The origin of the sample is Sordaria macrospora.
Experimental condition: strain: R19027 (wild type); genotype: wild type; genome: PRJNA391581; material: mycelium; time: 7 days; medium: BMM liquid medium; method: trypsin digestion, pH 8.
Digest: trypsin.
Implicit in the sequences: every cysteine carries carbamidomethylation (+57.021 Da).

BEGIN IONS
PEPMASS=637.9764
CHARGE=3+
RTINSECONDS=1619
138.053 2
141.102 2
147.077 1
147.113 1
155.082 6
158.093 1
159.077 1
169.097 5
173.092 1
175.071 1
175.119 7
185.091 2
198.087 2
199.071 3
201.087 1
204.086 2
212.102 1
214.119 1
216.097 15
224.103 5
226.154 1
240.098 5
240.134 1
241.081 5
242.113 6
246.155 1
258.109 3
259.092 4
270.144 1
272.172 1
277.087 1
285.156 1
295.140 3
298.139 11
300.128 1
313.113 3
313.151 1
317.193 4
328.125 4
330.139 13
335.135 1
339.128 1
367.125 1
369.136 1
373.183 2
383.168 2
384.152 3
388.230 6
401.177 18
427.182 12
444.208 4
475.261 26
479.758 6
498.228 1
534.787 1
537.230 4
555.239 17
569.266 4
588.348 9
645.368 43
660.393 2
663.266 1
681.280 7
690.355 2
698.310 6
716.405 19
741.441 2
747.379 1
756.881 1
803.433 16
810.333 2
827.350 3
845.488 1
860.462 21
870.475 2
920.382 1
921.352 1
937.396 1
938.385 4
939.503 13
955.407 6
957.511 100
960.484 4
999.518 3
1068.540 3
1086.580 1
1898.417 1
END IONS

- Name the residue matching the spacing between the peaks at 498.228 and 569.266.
  Difference 71.038, in line with alanine (A) (residue mass 71.037).

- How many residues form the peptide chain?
  A total of 20 residues.

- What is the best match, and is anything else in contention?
  - TNNAPAEEQPGSAGLSAAAR: very strong

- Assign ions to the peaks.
  141.10 = internal-AP-CO; 155.08 = internal-PG; 158.09 = y1-NH3+; 159.08 = internal-SA; 169.10 = internal-AP; 173.09 = internal-AE-CO; 175.12 = y1+; 198.09 = b2-H2O+; 199.07 = b2-NH3+; 201.09 = internal-AE; 214.12 = internal-AAA; 216.10 = b2+; 224.10 = internal-PGS-H2O; 240.10 = internal-EQ-H2O; 240.13 = internal-APA; 241.08 = internal-EE-H2O; 242.11 = internal-PGS; 246.16 = y2+; 258.11 = internal-EQ; 259.09 = internal-EE; 298.14 = internal-PAE; 300.13 = internal-NNA; 313.11 = b3-NH3+; 313.15 = internal-PGSA; 317.19 = y3+; 330.14 = b3+; 373.18 = a4+; 383.17 = b4-H2O+; 384.15 = b4-NH3+; 388.23 = y4+; 401.18 = b4+; 427.18 = internal-PAEE; 475.26 = y5+; 498.23 = b5+; 555.24 = internal-PAEEQ; 569.27 = b6+; 588.35 = y6+; 645.37 = y7+; 681.28 = b7-NH3+; 698.31 = b7+; 716.41 = y8+; 747.38 = y16-H2O++; 803.43 = y9+; 810.33 = b8-NH3+; 827.35 = b8+; 860.46 = y10+; 937.40 = b9-H2O+; 938.39 = b9-NH3+; 939.50 = y11-H2O+; 955.41 = b9+; 957.51 = y11+; 1068.54 = y12-NH3+